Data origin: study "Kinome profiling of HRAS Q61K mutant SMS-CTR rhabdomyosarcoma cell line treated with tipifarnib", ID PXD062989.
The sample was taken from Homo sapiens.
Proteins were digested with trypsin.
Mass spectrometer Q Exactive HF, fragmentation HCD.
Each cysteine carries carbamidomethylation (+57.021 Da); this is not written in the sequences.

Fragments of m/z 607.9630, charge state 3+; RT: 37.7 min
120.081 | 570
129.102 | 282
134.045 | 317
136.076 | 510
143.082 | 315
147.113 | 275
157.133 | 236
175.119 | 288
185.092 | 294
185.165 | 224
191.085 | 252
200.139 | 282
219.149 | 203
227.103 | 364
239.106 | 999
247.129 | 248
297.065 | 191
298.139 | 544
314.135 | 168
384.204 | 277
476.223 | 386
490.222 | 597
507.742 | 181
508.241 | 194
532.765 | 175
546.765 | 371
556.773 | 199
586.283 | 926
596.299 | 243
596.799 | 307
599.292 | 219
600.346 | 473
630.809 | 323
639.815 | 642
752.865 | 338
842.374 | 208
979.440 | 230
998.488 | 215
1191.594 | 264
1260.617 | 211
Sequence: FVHSENQHLVSPEALD (0.99)
PTMs: none
Formula: C80H120N22O27
Calculated mass: 1820.8693 Da
Matched intensity: 45%
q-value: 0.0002
Cleavage: one end was not made by the enzyme
Interpreted peaks:
- 120.081: imm. F
- 134.045: y1
- 219.149: a2
- 247.129: y2
- 298.139: PEA internal
- 314.135: SPE internal
- 384.204: b3
- 490.222: b8++
- 546.765: b9++
- 596.299: b10++
- 596.799: b10++ isotope
- 630.809: b11-H2O++
- 639.815: b11++
- 752.865: b13++
- 842.374: b7
- 979.440: b8
- 1191.594: b10
- 1260.617: b11-H2O